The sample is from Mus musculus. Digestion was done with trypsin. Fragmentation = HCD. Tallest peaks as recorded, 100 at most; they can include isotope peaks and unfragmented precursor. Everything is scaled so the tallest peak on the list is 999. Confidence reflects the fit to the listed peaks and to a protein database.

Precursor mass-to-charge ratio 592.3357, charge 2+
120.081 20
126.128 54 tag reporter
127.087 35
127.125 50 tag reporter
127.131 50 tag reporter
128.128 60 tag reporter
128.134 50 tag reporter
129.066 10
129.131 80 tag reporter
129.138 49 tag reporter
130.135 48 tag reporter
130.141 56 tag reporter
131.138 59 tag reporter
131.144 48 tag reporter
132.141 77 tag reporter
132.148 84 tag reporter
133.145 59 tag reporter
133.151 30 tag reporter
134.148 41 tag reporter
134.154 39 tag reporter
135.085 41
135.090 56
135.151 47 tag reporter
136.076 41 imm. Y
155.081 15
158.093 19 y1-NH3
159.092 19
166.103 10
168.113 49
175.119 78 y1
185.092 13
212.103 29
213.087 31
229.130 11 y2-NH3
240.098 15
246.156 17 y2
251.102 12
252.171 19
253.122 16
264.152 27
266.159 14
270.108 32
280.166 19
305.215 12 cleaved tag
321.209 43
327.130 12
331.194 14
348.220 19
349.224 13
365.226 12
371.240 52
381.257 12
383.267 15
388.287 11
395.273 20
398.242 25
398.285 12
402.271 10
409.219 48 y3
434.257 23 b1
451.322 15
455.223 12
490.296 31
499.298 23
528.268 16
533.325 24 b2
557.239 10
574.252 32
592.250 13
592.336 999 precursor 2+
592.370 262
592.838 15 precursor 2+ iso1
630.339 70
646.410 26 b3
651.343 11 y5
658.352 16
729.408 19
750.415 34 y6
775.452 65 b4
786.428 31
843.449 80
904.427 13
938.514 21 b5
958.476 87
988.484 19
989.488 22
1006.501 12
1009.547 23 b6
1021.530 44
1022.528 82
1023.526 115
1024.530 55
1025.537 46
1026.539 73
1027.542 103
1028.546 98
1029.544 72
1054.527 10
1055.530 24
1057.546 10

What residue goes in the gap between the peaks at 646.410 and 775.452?
The observed gap, 129.042, agrees with the residue mass of glutamate (E), 129.043.

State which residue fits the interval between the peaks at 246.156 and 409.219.
The observed gap, 163.063, agrees with the residue mass of tyrosine (Y), 163.063.

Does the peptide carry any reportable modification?
Yes. Modification(s): a TMTpro tag on the N-terminus.

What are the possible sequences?
(+304.21)-EVIEYAR (confidence 98%)